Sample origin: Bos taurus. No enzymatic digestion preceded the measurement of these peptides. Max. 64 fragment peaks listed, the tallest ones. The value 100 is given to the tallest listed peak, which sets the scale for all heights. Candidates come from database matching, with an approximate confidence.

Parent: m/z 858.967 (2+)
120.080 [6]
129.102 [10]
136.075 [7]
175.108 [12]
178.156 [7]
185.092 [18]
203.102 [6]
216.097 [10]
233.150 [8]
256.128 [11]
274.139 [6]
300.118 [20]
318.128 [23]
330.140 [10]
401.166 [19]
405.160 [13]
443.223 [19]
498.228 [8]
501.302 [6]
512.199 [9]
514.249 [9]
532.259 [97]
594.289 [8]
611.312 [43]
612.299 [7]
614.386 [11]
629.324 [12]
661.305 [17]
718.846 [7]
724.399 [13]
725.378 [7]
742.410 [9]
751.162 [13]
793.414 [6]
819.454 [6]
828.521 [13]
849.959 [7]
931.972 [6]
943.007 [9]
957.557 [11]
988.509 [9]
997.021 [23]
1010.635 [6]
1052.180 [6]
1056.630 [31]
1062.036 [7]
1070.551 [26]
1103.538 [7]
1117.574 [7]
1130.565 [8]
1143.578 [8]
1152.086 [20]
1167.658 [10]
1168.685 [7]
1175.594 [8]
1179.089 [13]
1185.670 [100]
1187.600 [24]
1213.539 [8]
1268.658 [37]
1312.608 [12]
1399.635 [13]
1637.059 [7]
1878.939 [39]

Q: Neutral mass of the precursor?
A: It comes to 1715.919 Da, via (m/z − 1.00728) × 2.

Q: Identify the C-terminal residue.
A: Leucine or isoleucine, written L/I.

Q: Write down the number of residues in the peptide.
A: 16 residues.

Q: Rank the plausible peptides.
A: LTGKTITLEVEPSDTI (99%)

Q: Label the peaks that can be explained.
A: 233.150 y2, 300.118 internal PSD, 401.166 internal PSDT, 501.302 b5, 514.249 y5-H2O, 532.259 y5, 614.386 b6, 661.305 y6, 793.414 b15^2, 828.521 b8, 849.959 precursor-H2O^2, 957.557 b9, 1056.630 b10, 1103.538 y10, 1167.658 b11-H2O, 1185.670 b11